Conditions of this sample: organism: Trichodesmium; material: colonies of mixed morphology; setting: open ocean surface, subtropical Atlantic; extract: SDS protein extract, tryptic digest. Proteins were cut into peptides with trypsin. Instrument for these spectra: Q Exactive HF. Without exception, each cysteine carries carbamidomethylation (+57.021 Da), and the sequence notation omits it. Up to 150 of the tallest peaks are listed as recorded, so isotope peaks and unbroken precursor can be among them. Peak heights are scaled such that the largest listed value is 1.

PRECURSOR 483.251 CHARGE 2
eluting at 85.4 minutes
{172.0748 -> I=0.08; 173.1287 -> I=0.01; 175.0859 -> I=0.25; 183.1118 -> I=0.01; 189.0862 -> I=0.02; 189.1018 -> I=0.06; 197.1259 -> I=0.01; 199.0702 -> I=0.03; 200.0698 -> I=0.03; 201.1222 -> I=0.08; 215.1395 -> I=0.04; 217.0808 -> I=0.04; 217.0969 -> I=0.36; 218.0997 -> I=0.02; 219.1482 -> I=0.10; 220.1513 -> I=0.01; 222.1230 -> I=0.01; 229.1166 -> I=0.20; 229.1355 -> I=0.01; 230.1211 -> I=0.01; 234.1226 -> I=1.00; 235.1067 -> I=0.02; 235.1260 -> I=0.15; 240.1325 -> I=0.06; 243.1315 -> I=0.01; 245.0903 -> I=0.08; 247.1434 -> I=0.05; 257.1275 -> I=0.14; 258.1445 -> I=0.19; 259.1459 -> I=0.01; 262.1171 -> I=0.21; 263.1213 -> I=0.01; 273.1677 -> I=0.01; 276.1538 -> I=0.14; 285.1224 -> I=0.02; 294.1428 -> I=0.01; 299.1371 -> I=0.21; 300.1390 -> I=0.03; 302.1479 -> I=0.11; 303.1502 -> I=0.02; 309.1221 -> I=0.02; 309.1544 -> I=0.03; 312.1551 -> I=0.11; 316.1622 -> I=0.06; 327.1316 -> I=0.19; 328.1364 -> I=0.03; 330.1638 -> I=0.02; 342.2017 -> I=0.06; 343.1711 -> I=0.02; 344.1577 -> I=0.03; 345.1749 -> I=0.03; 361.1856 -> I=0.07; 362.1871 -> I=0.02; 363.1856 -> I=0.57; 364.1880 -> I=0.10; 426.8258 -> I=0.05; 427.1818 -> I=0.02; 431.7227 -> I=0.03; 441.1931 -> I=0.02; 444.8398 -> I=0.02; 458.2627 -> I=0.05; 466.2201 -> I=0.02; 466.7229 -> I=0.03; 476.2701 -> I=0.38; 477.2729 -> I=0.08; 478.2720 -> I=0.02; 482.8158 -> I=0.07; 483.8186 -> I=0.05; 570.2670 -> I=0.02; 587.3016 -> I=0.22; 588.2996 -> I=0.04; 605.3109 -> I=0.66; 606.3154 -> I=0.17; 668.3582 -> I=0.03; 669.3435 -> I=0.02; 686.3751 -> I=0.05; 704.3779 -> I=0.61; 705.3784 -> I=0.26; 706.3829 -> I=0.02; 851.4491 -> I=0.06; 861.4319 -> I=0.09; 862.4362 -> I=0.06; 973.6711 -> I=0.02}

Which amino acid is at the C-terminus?
Residue: lysine (K).

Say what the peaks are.
y2+ +EK (276.15), y3+ +S (363.19), y4+ +L (476.27), y5+ +E (605.31), y6+ +V (704.38), y7+ +F (851.45), b2+ +NF (262.12), b3+ +V (361.19), y2-H2O+ (258.14), y3-H2O+ (345.17), y4-H2O+ (458.26), y5-H2O+ (587.30), y6-H2O+ (686.38), b2-NH3+ (245.09), b3-H2O+ (343.17), b3-NH3+ (344.16), a2+ (234.12), internal LS-CO (173.13), internal LS-H2O (183.11), internal SE-CO (189.09), internal SE-H2O (199.07), internal LS (201.12), internal EL-CO (215.14), internal SE (217.08), internal FV-CO (219.15), internal VE (229.12), internal EL (243.13), internal FV (247.14), internal ELS-H2O (312.16), internal ELS (330.16), internal VEL (342.20), internal FV-CO iso1 (220.15), internal VE iso1 (230.12), a2+ iso1 (235.13), y2-H2O+ iso1 (259.15), b2+ iso1 (263.12), b3+ iso1 (362.19), y3+ iso1 (364.19), y4+ iso1 (477.27), y4+ iso2 (478.27), y5-H2O+ iso1 (588.30), y5+ iso1 (606.32), y6+ iso1 (705.38), y6+ iso2 (706.38)

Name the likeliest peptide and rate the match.
NFVELSEK
Confidence: firm

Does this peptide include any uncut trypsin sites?
It has none.